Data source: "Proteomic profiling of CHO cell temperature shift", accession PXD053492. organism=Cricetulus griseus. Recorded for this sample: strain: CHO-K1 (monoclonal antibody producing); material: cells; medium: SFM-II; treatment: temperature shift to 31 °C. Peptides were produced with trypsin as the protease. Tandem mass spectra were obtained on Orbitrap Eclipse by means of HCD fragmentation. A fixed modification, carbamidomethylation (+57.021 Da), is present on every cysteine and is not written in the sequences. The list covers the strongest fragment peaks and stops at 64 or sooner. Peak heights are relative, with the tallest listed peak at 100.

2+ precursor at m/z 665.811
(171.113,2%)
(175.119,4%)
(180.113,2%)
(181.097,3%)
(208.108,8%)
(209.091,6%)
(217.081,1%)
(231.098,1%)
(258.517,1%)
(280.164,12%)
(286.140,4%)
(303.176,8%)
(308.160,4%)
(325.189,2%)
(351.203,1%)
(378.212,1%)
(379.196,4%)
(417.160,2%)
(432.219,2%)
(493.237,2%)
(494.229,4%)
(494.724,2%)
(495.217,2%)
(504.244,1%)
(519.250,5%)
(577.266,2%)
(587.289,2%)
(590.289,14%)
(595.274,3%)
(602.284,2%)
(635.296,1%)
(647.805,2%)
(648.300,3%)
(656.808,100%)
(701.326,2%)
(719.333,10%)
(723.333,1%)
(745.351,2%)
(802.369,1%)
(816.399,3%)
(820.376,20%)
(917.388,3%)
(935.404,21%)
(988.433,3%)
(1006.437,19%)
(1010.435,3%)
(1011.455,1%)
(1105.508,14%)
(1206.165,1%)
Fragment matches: 175.119 is y1 | 303.176 is y2 | 432.219 is y3 | 519.250 is y4 | 590.289 is y5 | 719.333 is y6 | 820.376 is y7 | 935.404 is y8 | 1006.437 is y9 | 1105.508 is y10 | 325.189 is b3 | 701.326 is y6-H2O | 802.369 is y7-H2O | 917.388 is y8-H2O | 988.433 is y9-H2O | 494.724 is y9-H2O^2+ | 208.108 is b2-H2O | 209.091 is b2-NH3 | 308.160 is b3-NH3 | 378.212 is b4-H2O | 379.196 is b4-NH3 | 493.237 is b5-H2O | 595.274 is b6-NH3 | 723.333 is b7-H2O | 1010.435 is b10-H2O | 656.808 is precursor-H2O^2+ | 171.113 is internal-VA | 217.081 is internal-DT | 231.098 is internal-TE | 286.140 is internal-VAD | 417.160 is internal-ADTE
Possible identities:
1) QPVADTEASEQR [0.99]
PTMs: none; Elemental formula: C53H87N17O23; Calculated monoisotopic mass: 1329.6161 Da; Intensity explained: 86%; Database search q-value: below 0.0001; Precursor neutral mass: 1329.607 Da